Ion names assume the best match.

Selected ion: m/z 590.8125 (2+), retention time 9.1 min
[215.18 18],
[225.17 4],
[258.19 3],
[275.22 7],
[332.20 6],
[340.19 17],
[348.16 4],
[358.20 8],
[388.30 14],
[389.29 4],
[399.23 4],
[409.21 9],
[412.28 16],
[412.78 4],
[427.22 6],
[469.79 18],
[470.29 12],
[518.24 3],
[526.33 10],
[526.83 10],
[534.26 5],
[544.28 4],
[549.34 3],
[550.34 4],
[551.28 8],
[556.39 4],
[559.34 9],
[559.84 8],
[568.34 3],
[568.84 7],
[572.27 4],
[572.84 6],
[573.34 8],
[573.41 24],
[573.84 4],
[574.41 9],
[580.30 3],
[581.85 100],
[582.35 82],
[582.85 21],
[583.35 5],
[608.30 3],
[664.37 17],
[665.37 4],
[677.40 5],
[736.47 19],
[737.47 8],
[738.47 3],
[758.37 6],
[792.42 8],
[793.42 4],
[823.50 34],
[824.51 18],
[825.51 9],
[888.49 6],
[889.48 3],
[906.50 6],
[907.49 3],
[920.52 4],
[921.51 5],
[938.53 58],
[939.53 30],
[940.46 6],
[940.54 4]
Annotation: 581.85 (prec-H2O²⁺); 938.53 (y7); 823.50 (y6); 939.53 (y7 isotope); 573.41 (y4); 736.47 (y5); 824.51 (y6 isotope); 215.18 (a2); 469.79 (y7²⁺); 340.19 (b3-H2O); 412.28 (y6²⁺); 388.30 (y3); 526.33 (y8²⁺); 737.47 (y5 isotope); 358.20 (b3); 275.22 (y2); 906.50 (b7); 427.22 (b4-H2O); 888.49 (b7-H2O); 921.51 (y7-NH3); 225.17 (b2-H2O); 793.42 (b6); 389.29 (y3 isotope); 920.52 (y7-H2O); 556.39 (y4-NH3); 258.19 (y2-NH3); 608.30 (b5); 580.30 (a5); 907.49 (b7 isotope)
Top hit: EIDSYK[Carbamidomethyl]IQK
Conf.: fairly confident, 90%
Lower-ranked matches: nothing close
Modifications: carbamidomethylation on K6 | Formula: C52H85N13O18 | Calculated monoisotopic mass: 1179.6136 Da | Mass error: -2.6 ppm | Share of listed intensity explained: 60% | Backbone bonds with an ion: 7 of 8 | Species: Saccharomyces cerevisiae | Neutral mass: 1179.610 Da

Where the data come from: Biological source: Saccharomyces cerevisiae. Recorded for this sample: strain: BY4741; material: isolated vacuoles; genotype: vps35 deletion; time: stationary phase. Enzymatic digestion was performed using trypsin. Fragment m/z values are accurate only to about 0.5.